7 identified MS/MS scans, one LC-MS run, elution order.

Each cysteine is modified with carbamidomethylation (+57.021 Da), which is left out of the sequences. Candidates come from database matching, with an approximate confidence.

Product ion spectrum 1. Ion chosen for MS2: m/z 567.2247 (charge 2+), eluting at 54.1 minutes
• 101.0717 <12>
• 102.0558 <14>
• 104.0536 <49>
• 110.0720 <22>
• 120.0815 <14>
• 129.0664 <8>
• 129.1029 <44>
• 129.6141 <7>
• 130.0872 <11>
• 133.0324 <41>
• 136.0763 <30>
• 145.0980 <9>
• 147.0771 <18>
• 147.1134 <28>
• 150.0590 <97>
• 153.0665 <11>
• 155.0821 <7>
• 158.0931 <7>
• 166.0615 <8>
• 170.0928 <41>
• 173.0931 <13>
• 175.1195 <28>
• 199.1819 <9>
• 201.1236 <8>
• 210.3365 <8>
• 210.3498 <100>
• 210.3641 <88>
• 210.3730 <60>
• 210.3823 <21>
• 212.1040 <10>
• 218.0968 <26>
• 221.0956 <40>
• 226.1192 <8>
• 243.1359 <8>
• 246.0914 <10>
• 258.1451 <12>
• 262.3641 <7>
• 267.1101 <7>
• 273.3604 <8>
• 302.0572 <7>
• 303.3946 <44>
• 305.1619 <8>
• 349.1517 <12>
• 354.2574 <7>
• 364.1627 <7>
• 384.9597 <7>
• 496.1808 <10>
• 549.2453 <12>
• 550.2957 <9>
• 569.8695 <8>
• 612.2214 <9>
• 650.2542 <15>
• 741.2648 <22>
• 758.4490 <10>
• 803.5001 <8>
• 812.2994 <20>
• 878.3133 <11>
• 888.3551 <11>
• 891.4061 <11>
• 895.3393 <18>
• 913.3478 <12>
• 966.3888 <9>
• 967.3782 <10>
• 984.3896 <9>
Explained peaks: 150.0590: y1 +M, 221.0956: y2 +A, 888.3551: y8, 246.0914: b2 +NM, 612.2214: b5 +NDH, 741.2648: b6 +E, 812.2994: b7 +A, 913.3478: b8 +T, 984.3896: b9 +A, 895.3393: b8-H2O, 218.0968: a2, 496.1808: int. NDHE, 102.0558: immonium E, 104.0536: immonium M, 110.0720: immonium H
Shortlist: {"NMNDHEATAM": "99%"}
Chemical formula: C43H68N14O18S2
Bond coverage: 6 of 9
Precursor neutral mass: 1132.435 Da

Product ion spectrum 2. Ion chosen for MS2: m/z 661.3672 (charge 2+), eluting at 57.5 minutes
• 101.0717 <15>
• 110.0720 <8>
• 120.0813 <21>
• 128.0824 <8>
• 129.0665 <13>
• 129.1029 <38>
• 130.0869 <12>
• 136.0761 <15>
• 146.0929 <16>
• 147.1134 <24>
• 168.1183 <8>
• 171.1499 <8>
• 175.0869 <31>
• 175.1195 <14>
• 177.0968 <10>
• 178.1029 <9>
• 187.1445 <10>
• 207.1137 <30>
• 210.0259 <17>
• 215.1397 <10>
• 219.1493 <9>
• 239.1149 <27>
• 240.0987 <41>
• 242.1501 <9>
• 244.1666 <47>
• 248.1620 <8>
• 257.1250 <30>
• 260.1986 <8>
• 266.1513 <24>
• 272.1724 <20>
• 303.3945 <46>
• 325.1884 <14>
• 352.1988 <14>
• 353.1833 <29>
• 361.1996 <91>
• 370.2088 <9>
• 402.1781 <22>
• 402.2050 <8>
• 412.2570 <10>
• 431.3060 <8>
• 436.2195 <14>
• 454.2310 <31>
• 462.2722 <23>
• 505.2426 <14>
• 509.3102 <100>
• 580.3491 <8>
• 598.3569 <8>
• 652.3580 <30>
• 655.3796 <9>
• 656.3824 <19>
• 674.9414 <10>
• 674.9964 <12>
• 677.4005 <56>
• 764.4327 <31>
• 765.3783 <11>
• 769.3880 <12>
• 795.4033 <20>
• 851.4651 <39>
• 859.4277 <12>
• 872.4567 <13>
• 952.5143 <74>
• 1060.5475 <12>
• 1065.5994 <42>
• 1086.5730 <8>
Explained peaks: 147.1134: y1 +K, 244.1666: y2 +P, 412.2570: y4 +PA, 509.3102: y5 +P, 580.3491: y6 +A, 677.4005: y7 +P, 764.4327: y8 +S, 851.4651: y9 +S, 952.5143: y10 +T, 1065.5994: y11 +I, 257.1250: b2 +QQ, 370.2088: b3 +I, 129.1029: y1-H2O, 130.0869: y1-NH3, 239.1149: b2-H2O, 240.0987: b2-NH3, 352.1988: b3-H2O, 353.1833: b3-NH3, 454.2310: b4-NH3, 795.4033: b8-H2O, 1060.5475: b11-H2O, 101.0717: a1, 652.3580: p-H2O++, 187.1445: int. IT-CO, 215.1397: int. IT, 242.1501: int. QI, 266.1513: int. PAP
Shortlist: {"QQITSSPAPPAPK": "90%"}
Chemical formula: C58H96N16O19
Bond coverage: 10 of 12
Precursor neutral mass: 1320.720 Da

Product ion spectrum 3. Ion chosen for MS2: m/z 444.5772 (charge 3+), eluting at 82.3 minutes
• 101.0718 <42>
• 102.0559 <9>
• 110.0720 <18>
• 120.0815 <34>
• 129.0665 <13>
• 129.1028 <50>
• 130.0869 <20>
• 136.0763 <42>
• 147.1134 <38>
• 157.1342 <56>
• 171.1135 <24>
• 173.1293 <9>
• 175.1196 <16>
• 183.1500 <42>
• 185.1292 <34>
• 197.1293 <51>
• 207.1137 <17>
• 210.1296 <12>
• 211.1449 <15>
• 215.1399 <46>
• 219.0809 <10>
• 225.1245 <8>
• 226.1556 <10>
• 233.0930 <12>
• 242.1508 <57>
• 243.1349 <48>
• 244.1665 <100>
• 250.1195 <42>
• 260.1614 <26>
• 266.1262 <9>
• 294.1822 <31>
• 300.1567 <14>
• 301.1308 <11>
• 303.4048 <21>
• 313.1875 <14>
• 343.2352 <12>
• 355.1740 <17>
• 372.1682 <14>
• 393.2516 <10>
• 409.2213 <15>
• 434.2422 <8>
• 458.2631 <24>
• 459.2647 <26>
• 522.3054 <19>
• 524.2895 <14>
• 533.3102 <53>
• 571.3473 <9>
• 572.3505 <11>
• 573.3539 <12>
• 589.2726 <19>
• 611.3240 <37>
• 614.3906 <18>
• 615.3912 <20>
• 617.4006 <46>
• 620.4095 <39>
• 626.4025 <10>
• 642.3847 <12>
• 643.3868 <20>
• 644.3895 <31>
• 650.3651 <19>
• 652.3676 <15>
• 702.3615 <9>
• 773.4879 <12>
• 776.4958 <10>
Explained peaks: 355.1740: y3 +HQA, 589.2726: y5 +AY, 702.3615: y6 +I, 434.2422: b4, 533.3102: b5 +V, 101.0718: immonium Q, 110.0720: immonium H, 120.0815: immonium F, 136.0763: immonium Y
Shortlist: {"KTFGVPIAYHQA": "85%", "none of these": "15%"}
Chemical formula: C63H94N16O16
Bond coverage: 5 of 11
Precursor neutral mass: 1330.710 Da

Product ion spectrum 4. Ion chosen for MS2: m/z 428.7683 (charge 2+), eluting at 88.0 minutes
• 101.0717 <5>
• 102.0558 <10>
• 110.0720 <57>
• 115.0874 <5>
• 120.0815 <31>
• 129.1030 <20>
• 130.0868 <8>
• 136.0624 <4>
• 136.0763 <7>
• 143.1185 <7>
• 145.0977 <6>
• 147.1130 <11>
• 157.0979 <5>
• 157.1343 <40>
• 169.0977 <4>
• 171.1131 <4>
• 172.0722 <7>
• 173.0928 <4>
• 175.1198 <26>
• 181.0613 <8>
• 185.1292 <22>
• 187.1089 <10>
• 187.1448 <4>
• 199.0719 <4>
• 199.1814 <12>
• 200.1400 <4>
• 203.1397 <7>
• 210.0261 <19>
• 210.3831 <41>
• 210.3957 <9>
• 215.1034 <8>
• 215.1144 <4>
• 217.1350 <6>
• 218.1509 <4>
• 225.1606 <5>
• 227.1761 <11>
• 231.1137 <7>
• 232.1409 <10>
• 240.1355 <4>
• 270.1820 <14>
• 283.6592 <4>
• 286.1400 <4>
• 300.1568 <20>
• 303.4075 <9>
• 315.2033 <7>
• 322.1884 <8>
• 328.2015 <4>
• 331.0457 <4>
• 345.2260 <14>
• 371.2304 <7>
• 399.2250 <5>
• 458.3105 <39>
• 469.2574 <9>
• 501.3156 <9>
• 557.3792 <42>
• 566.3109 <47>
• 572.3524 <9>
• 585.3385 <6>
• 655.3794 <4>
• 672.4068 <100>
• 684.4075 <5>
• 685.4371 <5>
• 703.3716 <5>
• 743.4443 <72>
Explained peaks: 175.1198: y1 +R, 232.1409: y2 +G, 345.2260: y3 +L, 458.3105: y4 +L, 557.3792: y5 +V, 672.4068: y6 +D, 743.4443: y7 +A, 185.1292: b2 +IA, 300.1568: b3 +D, 399.2250: b4 +V, 215.1144: y2-NH3, 328.2015: y3-NH3, 655.3794: y6-NH3, 157.1343: a2, 371.2304: a4, 143.1185: int. LG-CO, 171.1131: int. LG, 187.1089: int. DV-CO, 199.1814: int. LL-CO, 215.1034: int. DV, 227.1761: int. LL, 286.1400: int. ADV
Shortlist: {"IADVLLGR": "99%"}
Chemical formula: C38H69N11O11
Bond coverage: 7 of 7
Precursor neutral mass: 855.522 Da

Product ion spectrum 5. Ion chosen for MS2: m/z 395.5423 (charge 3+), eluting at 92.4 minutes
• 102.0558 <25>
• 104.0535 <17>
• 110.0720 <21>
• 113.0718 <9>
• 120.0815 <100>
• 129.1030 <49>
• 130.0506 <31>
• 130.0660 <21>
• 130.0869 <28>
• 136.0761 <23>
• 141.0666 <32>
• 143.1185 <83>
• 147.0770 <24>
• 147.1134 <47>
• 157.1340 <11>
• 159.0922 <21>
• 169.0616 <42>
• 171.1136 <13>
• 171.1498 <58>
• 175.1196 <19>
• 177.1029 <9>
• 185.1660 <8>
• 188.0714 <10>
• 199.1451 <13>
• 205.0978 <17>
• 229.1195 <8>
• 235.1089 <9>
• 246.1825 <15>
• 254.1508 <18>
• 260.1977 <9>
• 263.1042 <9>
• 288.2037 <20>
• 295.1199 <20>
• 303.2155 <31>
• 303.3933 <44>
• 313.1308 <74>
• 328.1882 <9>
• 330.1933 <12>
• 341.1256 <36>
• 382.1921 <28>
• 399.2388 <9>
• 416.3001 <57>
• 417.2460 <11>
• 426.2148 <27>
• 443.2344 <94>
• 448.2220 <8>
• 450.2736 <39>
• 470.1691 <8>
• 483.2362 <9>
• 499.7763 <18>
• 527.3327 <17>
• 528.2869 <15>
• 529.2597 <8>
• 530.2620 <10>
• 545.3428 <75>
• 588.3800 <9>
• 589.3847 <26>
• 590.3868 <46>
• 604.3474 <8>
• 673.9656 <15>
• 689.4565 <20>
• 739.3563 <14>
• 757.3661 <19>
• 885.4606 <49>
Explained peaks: 147.1134: y1 +K, 303.2155: y2 +R, 416.3001: y3 +I, 545.3428: y4 +E, 885.4606: y7 +D[-18.0106]GW, 443.2344: y7++, 499.7763: y8++ +I, 528.2869: y9++ +G, 129.1030: y1-H2O, 130.0869: y1-NH3, 527.3327: y4-H2O, 169.0616: b2-H2O, 102.0558: a1, 341.1256: int. D[-18.0106]GW, 399.2388: int. EIR, 470.1691: int. D[-18.0106]GWE, 159.0922: immonium W
Shortlist: {"EGID[-18.0106]GWEIRK": "85%", "none of these": "15%"}
Chemical formula: C53H81N15O16
Bond coverage: 7 of 9
Precursor neutral mass: 1183.605 Da

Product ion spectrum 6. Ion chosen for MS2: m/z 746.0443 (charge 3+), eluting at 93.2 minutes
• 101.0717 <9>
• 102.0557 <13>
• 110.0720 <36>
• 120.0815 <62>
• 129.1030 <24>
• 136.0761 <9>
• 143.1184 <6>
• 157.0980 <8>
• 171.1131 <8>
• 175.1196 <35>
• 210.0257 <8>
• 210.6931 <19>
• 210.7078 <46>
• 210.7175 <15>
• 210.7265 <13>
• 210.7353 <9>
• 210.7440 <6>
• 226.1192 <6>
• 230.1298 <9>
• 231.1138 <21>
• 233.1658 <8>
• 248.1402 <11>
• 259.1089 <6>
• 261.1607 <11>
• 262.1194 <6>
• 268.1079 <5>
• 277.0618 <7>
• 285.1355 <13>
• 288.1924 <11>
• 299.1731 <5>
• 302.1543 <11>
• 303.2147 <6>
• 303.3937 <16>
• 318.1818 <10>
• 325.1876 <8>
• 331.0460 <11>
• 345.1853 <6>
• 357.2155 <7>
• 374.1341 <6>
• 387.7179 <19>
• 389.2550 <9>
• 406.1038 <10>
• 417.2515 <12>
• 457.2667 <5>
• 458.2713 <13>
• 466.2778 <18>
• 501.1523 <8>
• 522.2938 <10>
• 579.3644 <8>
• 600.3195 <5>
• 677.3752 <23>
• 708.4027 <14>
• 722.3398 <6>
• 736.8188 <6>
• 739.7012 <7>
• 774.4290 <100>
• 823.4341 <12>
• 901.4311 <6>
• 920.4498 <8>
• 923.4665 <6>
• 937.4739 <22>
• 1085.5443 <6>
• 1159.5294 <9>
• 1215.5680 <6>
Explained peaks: 175.1196: y1 +R, 303.2147: y2 +K, 677.3752: y5 +PYN, 774.4290: y6 +P, 387.7179: y6++, 259.1089: b2-NH3, 374.1341: b3-NH3, 1159.5294: b10-NH3, 722.3398: b12-NH3++, 101.0717: a1, 248.1402: a2, 739.7012: p-NH3+++, 285.1355: int. FH, 357.2155: int. IDK, 600.3195: int. PPYNK, 110.0720: immonium H, 120.0815: immonium F, 136.0761: immonium Y
Shortlist: {"QFDSNIDKLDFHPPYNKR at M+2": "85%", "none of these": "15%"}
Chemical formula: C101H148N28O30
Bond coverage: 4 of 17
Precursor neutral mass: 2235.111 Da (M+2 peak)

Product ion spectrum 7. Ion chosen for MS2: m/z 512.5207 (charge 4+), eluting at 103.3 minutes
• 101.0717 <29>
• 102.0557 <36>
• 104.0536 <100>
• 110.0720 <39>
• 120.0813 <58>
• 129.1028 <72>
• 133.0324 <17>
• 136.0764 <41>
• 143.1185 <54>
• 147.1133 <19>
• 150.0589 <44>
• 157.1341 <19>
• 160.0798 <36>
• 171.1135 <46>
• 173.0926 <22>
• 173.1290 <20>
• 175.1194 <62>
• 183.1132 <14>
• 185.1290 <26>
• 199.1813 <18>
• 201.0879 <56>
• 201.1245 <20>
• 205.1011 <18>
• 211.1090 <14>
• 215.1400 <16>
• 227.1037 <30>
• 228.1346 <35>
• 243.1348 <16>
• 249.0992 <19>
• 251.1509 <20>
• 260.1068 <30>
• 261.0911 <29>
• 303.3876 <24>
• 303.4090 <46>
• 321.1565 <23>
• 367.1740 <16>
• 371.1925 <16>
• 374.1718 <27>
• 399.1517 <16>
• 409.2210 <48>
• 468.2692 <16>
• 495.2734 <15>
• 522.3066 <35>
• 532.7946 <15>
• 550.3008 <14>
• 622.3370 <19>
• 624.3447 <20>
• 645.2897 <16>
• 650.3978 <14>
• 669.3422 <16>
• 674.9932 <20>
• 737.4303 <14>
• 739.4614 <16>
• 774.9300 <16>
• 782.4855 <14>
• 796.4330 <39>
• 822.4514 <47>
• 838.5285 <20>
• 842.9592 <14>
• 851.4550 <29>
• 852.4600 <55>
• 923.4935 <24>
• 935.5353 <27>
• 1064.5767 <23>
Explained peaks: 175.1194: y1 +R, 409.2210: y3 +SF, 522.3066: y4 +I, 650.3978: y5 +K, 822.4514: y7 +GD, 935.5353: y8 +L, 468.2692: y8++, 1064.5767: y9 +E, 532.7946: y9++, 842.9592: y14++, 205.1011: a2, 367.1740: int. TQH, 371.1925: int. LEQ, 101.0717: immonium Q, 102.0557: immonium E, 104.0536: immonium M, 110.0720: immonium H, 120.0813: immonium F
Shortlist: {"MTQHLEQLELGDKISFR at M+2": "98%"}
Chemical formula: C89H145N25O28S
Bond coverage: 8 of 16
Precursor neutral mass: 2046.054 Da (M+2 peak)

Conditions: The sample is from Drosophila melanogaster. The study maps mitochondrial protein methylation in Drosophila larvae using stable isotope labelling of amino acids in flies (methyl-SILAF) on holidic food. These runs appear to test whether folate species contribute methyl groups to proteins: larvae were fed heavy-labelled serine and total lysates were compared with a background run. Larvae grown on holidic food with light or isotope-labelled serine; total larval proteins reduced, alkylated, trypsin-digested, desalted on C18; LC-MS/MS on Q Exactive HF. The digest was prepared with trypsin. Fragmentation: HCD.